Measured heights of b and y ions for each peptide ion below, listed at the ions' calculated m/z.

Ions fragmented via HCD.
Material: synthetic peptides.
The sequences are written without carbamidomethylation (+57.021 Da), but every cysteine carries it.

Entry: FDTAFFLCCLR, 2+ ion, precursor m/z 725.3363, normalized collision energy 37
175.119 32 y1
263.103 66 b2
288.203 10 y2
364.150 29 b3
435.187 6 b4
448.234 14 y3
582.256 3 b5
608.264 55 y4
721.348 67 y5
868.417 100 y6
1015.485 78 y7
1086.522 27 y8
1187.570 16 y9
1302.597 7 y10

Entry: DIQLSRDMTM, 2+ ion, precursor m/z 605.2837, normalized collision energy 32
150.058 45 y1
229.118 33 b2
251.106 32 y2
357.177 31 b3
470.261 3 b4
653.275 13 y5
713.394 6 b6
740.307 82 y6
828.421 34 b7
853.391 100 y7
959.461 30 b8
981.449 79 y8
1060.509 14 b9

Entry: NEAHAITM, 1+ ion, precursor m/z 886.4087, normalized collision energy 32
244.093 9 b2
251.106 3 y2
315.130 10 b3
452.189 59 b4
523.226 100 b5
572.286 15 y5
636.310 33 b6
643.323 4 y6
737.358 5 b7

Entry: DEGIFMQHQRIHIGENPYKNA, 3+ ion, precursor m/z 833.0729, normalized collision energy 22
204.098 20 y2
245.077 9 b2
302.098 26 b3
332.193 25 y3
415.182 16 b4
562.251 10 b5
592.309 12 y5
621.788 5 b10^2
678.330 10 b11^2
706.376 11 y12^2
746.859 19 b12^2
770.405 11 y13^2
803.401 94 b13^2
838.934 26 y14^2
892.416 12 y8
896.433 19 b15^2
902.964 15 y15^2
953.455 57 b16^2
968.484 22 y16^2
1005.500 7 y9
1042.018 40 y17^2
1083.513 100 b18^2
1098.560 7 y18^2
1127.071 15 y19^2
1147.560 39 b19^2

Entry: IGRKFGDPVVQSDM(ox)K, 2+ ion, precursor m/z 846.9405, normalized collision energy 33
147.113 4 y1
294.148 23 y2
327.214 7 b3
409.175 6 y3
436.243 2 b8^2
455.309 4 b4
485.777 7 b9^2
496.207 12 y4
535.311 4 b10^2
599.341 4 b11^2
602.377 2 b5
624.266 6 y5
642.857 3 b12^2
700.370 13 b13^2
723.334 6 y6
773.888 2 b14^2
774.426 100 b7
919.455 16 y8
970.547 13 b9
1069.615 17 b10
1197.674 11 b11
1284.706 2 b12
1399.733 16 b13

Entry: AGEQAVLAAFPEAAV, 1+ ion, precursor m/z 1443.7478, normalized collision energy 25
386.167 4 b4
457.204 9 b5
486.256 30 y5
556.273 21 b6
633.324 32 y6
669.357 28 b7
704.361 5 y7
740.394 52 b8
775.398 7 y8
811.431 100 b9
888.483 9 y9
958.499 94 b10
987.551 2 y10
1055.552 2 b11
1184.595 2 b12
1255.632 8 b13
1326.669 6 b14

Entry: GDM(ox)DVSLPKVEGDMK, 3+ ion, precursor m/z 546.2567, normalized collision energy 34
147.113 43 y1
173.056 13 b2
278.153 100 y2
320.091 10 b3
403.707 9 y7^2
435.118 13 b4
450.202 15 y4
452.234 68 y8^2
508.776 12 y9^2
552.292 23 y10^2
579.244 33 y5
601.826 18 y11^2
659.340 25 y12^2
678.313 36 y6
680.308 24 b13^2
732.857 5 y13^2
806.408 15 y7
903.460 71 y8
1103.577 15 y10

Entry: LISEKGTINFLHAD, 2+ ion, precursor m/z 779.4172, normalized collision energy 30
134.045 10 y1
205.082 4 y2
227.175 33 b2
314.207 11 b3
342.141 100 y3
455.225 16 y4
478.774 4 b9^2
552.308 8 b10^2
558.296 23 y10^2
571.345 9 b5
602.293 11 y5
622.817 6 y11^2
628.366 10 b6
666.333 46 y12^2
677.380 32 b12^2
712.898 24 b13^2
716.336 19 y6
722.875 13 y13^2
729.414 4 b7
829.420 7 y7
842.498 7 b8
930.468 8 y8
956.541 12 b9
987.489 43 y9
1103.609 14 b10
1115.584 16 y10
1216.694 25 b11
1244.627 6 y11
1331.659 24 y12

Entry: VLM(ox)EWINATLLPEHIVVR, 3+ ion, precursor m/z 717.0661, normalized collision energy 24
175.119 4 y1
213.160 35 b2
360.195 20 b3
425.251 39 y7^2
481.793 13 y8^2
486.340 2 y4
489.238 13 b4
538.335 4 y9^2
588.859 9 y10^2
623.399 4 y5
624.377 7 y11^2
675.317 15 b5
681.399 39 y12^2
737.941 61 y13^2
788.401 11 b6
830.980 48 y14^2
849.494 100 y7
895.502 59 y15^2
962.578 20 y8
969.019 83 y16^2
973.481 4 b8
1025.561 7 y17^2
1074.529 2 b9
1075.662 7 y9
1176.710 9 y10
1187.613 4 b10
1247.747 4 y11
1361.790 4 y12

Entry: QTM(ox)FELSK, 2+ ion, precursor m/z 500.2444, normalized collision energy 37
147.113 54 y1
230.114 3 b2
234.145 100 y2
347.229 49 y3
476.271 26 y4
623.340 46 y5
770.375 11 y6
871.423 4 y7

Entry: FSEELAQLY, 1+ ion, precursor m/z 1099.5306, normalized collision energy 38
182.081 75 y1
235.108 93 b2
295.165 31 y2
364.150 76 b3
493.193 100 b4
606.277 19 b5
677.314 8 b6
805.373 2 b7

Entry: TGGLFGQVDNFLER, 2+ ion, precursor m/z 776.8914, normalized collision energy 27
159.076 6 b2
175.119 15 y1
216.098 72 b3
304.162 16 y2
329.182 59 b4
417.246 15 y3
476.250 28 b5
510.759 3 y8^2
533.272 5 b6
539.270 2 y9^2
564.314 10 y4
612.804 21 y10^2
661.330 9 b7
669.346 6 y11^2
678.357 20 y5
697.857 4 y12^2
726.367 2 y13^2
760.399 8 b8
793.384 47 y6
875.426 3 b9
892.452 45 y7
989.469 1 b10
1020.511 20 y8
1077.532 100 y9
1136.537 2 b11
1224.601 59 y10
1394.706 1 y12

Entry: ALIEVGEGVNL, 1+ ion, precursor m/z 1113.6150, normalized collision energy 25
185.128 5 b2
246.145 17 y2
298.213 13 b3
345.213 3 y3
402.235 5 y4
427.255 59 b4
526.324 64 b5
531.277 16 y5
583.345 35 b6
588.299 79 y6
687.367 55 y7
712.388 51 b7
769.409 89 b8
816.410 19 y8
868.477 100 b9
929.494 6 y9
982.520 20 b10

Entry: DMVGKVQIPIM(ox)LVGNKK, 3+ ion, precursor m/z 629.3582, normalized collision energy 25
247.075 11 b2
508.302 22 y9^2
628.873 100 y11^2
758.387 6 b7
770.966 11 y14^2
805.460 11 y7
820.500 11 y15^2
871.471 11 b8
1015.597 6 y9